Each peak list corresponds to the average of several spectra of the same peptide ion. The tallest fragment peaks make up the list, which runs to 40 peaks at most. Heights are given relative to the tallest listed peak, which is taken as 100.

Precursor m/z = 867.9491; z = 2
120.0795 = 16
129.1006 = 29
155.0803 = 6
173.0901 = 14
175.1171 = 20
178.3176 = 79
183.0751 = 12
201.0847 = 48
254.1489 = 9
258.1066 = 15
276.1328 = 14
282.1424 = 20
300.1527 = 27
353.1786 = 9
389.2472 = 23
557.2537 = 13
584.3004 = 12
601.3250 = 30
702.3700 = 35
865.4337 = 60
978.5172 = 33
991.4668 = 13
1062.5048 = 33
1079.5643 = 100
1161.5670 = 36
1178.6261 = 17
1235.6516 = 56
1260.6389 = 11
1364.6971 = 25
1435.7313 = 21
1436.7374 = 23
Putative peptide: EAVAEGVTLYTPDTIR
Posterior probability: 99%
Modified residues: none | Formula: C76H123N19O27 | Share of listed intensity explained: 71% | From protein: Multifunctional conjugation protein TraI (traI, P14565) | Position in protein: 1323-1338 | Order not shown by the fragments: E1-A2, P12-D13, T14-I15
Fragment assignments:
120.0795 = 16 <?>
129.1006 = 29 <?>
155.0803 = 6 <?>
173.0901 = 14 <a(2)>
175.1171 = 20 <y(1)>
178.3176 = 79 <?>
183.0751 = 12 <b(2)-H2O>
201.0847 = 48 <b(2)>
254.1489 = 9 <?>
258.1066 = 15 <internal AEG>
276.1328 = 14 <?>
282.1424 = 20 <b(3)-H2O>
300.1527 = 27 <b(3)>
353.1786 = 9 <b(4)-H2O>
389.2472 = 23 <y(3)>
557.2537 = 13 <b(6)>
584.3004 = 12 <y(5)-NH3>
601.3250 = 30 <y(5)>
702.3700 = 35 <y(6)>
865.4337 = 60 <y(7)>
978.5172 = 33 <y(8)>
991.4668 = 13 <?>
1062.5048 = 33 <?>
1079.5643 = 100 <y(9)>
1161.5670 = 36 <?>
1178.6261 = 17 <y(10)>
1235.6516 = 56 <y(11)>
1260.6389 = 11 <?>
1364.6971 = 25 <y(12)>
1435.7313 = 21 <y(13)>
1436.7374 = 23 <y(13) iso1>

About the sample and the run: Sample from Escherichia coli. The fragmentation method was HCD.